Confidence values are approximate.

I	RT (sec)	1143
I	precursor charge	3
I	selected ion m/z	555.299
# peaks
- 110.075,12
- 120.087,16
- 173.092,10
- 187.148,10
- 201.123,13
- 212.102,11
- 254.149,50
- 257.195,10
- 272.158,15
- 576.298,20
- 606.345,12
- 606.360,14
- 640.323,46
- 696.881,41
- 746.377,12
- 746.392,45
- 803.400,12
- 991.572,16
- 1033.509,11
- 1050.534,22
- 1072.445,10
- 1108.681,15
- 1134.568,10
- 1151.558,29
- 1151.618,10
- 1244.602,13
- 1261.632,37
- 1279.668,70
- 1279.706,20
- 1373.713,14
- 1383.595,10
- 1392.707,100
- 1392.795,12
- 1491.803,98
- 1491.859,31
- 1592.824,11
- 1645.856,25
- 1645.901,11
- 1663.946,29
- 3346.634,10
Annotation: b(2) (173.092) | int(TV) (201.123) | b(3)-H2O (254.149) | b(3) (272.158) | y(9)^2+ (576.298) | y(4) (606.345) | y(10)^2+ (640.323) | y(11)^2+ (696.881) | y(12)^2+ (746.392) | y(8)-NH3 (1033.509) | y(8) (1050.534) | y(9)-NH3 (1134.568) | y(9) (1151.558) | y(10)-H2O (1261.632) | y(10) (1279.668) | y(11) (1392.707) | y(12) (1491.803) | y(13) (1592.824)
Shortlist:
1. ATVIQTLSEDQRFR [secure]
Calculated monoisotopic mass: 1662.8689 Da
Backbone bonds with an ion: 7 of 13
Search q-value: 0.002
Protein match: Platelet-activating factor acetylhydrolase (PLA2G7, Q13093)
Position in protein: 277-290
Taxon: Homo sapiens
Measured neutral mass: 1662.875 Da

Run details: Sample: Homo sapiens. Sample conditions: run type: fraction series; strain: IHW09093; material: HLA-homozygous B lymphoblastoid cells; medium: RPMI with 15% fetal bovine serum and sodium pyruvate; extract: HLA-DQ-bound peptides (SPVL3 antibody affinity eluate); fraction: RP-HPLC fraction 22. Digestion: none; peptides measured without protease treatment. Acquisition instrument: TripleTOF 5600.